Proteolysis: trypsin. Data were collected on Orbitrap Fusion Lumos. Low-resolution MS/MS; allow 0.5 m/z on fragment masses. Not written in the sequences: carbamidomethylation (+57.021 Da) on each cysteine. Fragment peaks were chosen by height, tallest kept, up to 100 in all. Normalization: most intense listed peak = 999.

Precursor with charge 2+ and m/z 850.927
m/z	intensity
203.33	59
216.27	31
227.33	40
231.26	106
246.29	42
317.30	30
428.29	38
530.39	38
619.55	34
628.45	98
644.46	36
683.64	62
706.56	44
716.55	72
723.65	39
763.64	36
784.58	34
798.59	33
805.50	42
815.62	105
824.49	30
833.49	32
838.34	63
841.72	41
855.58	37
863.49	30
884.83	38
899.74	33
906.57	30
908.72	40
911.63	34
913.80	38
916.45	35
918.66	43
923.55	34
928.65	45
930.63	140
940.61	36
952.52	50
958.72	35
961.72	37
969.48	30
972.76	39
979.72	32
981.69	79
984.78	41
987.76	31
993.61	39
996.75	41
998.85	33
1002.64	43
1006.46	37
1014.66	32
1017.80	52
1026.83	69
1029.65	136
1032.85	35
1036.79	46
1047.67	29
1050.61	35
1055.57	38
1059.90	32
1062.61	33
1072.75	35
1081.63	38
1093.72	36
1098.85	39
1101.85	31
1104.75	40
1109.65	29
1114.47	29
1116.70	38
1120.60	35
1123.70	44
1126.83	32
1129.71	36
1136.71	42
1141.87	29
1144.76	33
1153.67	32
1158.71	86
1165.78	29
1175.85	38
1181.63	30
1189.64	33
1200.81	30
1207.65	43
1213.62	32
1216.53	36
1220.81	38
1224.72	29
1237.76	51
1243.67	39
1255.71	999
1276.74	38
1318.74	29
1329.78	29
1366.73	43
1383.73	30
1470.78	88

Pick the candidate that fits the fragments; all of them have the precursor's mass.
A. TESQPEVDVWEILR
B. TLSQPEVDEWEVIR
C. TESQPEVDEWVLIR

The answer is A.

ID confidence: very strong, 99%
Assigned peaks: [(1255.71, "y10"), (930.63, "y7"), (1029.65, "y8"), (231.26, "b2"), (815.62, "y6"), (628.45, "y10 2+"), (1470.78, "y12"), (1158.71, "y9"), (716.55, "y5"), (1237.76, "y10-H2O"), (530.39, "y4"), (428.29, "b4-H2O"), (644.46, "a6"), (798.59, "y6-NH3"), (1153.67, "b10-H2O"), (1383.73, "y11")]